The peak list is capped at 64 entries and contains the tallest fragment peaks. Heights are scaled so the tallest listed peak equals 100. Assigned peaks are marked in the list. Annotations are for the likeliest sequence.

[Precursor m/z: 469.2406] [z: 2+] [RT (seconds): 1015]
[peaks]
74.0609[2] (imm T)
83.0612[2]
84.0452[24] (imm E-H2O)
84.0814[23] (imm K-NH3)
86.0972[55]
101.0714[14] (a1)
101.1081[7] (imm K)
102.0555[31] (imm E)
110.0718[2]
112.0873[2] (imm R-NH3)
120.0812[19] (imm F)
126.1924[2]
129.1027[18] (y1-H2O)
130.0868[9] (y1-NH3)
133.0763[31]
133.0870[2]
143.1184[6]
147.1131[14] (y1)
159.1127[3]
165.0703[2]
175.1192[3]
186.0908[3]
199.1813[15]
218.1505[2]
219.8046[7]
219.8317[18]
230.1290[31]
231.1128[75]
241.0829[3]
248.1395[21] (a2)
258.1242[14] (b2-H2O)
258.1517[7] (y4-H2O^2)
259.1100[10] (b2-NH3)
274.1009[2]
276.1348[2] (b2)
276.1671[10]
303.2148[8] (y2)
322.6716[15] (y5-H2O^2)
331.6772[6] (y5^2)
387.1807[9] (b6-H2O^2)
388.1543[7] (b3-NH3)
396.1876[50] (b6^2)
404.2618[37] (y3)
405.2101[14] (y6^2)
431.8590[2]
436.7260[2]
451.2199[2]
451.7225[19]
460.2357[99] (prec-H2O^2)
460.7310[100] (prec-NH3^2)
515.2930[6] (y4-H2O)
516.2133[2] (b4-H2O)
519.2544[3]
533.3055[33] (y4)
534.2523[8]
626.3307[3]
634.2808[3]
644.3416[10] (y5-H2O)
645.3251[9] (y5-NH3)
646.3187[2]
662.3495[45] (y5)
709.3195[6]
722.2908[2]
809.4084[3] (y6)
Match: QFEETRK (near certain)
Precursor mass error: +0.2 ppm
Backbone bonds with an ion: 6 of 6
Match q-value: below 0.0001
Taxon: Drosophila melanogaster
Residues the ladder does not order: none

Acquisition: Species of origin: Drosophila melanogaster. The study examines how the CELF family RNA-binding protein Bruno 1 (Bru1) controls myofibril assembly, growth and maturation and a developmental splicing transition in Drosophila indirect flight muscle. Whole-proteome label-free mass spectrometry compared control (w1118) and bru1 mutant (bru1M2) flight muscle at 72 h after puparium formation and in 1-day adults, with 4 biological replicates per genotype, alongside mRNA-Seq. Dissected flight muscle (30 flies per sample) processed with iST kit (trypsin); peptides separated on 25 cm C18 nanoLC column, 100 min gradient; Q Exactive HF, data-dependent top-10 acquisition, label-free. Sample details: material: flight muscle. Proteins were cut into peptides with trypsin. Data were collected with HCD fragmentation on Q Exactive HF.